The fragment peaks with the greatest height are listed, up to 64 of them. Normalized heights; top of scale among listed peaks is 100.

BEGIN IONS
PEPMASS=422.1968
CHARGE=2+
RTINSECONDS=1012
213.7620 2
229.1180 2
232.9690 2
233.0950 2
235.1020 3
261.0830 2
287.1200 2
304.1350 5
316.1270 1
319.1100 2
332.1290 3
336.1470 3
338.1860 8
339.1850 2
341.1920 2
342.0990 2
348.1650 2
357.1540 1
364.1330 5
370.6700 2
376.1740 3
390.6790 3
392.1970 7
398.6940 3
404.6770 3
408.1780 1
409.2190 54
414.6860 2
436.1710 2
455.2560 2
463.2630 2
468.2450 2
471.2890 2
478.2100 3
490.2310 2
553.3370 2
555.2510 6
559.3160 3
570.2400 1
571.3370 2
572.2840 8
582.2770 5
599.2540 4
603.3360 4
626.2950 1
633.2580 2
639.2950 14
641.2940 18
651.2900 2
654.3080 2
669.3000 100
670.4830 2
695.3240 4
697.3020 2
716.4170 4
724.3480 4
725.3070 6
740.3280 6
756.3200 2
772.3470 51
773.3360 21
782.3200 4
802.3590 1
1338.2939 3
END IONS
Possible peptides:
1. AMS[-18.0106]YAYR [90%]
Modified residues: dehydration on S3 | Elemental formula: C38H54N10O10S | Cleavages seen: 5 of 6 | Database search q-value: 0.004 | Source protein: Large ribosomal subunit protein bL20 (rplT, A5FP04) | Precursor neutral mass: 842.379 Da
Peak annotations:
y2: 338.19
MS[-18.0106]Y internal: 364.13
y3-NH3: 392.20
y3: 409.22
y4-NH3: 555.25
y4: 572.28
y5: 641.29
y6: 772.35

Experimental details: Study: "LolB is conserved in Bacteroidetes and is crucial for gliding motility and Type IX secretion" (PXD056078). Sample origin: Flavobacterium johnsoniae. The peptides come from proteins digested with trypsin. The instrument in this experiment was timsTOF Pro.